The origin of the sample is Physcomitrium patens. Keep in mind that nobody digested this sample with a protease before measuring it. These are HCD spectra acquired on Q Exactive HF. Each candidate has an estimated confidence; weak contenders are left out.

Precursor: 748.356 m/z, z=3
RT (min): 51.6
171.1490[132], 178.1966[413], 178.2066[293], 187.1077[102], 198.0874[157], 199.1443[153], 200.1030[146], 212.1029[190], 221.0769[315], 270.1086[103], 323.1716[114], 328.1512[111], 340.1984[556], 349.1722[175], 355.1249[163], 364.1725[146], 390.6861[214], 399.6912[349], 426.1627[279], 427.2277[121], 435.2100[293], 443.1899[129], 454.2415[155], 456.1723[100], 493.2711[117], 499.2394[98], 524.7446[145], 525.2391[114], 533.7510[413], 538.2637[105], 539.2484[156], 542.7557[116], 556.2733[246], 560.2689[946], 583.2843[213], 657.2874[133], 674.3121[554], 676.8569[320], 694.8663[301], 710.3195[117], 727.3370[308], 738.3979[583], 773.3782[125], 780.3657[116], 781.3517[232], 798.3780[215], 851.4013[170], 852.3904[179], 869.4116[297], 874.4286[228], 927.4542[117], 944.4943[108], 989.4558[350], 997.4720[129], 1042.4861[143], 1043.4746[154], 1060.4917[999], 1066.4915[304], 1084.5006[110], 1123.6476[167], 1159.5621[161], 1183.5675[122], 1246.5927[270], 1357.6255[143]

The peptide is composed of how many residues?
Its length is 23 residues.

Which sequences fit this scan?
QAGDAIGNAAQSVADTVNPNKSD (confident)

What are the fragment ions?
mz,ion
1060.49,y10
560.27,y5
340.20,int(PNK)
674.31,y6
989.46,y9
221.08,y2
727.34,b8
1066.49,b12-H2O
869.41,b10
426.16,b5-NH3
1246.59,y12
556.27,b6
781.35,b9-NH3
874.43,y8
798.38,b9
212.10,int(NP)
852.39,b10-NH3
349.17,y3
851.40,b10-H2O
355.12,b4-NH3
1159.56,y11
539.25,b6-NH3
454.24,int(NPNK)
1043.47,y10-NH3
200.10,b2
1042.49,y10-H2O
1357.63,y13-NH3
657.29,y6-NH3
997.47,b11
443.19,b5
773.38,y7
1183.57,b13
427.23,int(PNKS)
927.45,y19-H2O 2+
780.37,b9-H2O
1084.50,b12
538.26,b6-H2O
187.11,int(SV)

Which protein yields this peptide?
Uncharacterized protein (PHYPA_028820, A0A2K1IG29), residues 120 to 142; number of other genes with the same peptide: 1.

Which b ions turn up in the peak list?
b2, b5, b6, b8, b9, b10, b11, b12 and b13.

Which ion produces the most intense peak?
The signal at m/z 1060.4917 corresponds to y10, namely the last 10 residues (ADTVNPNKSD), charge 1+.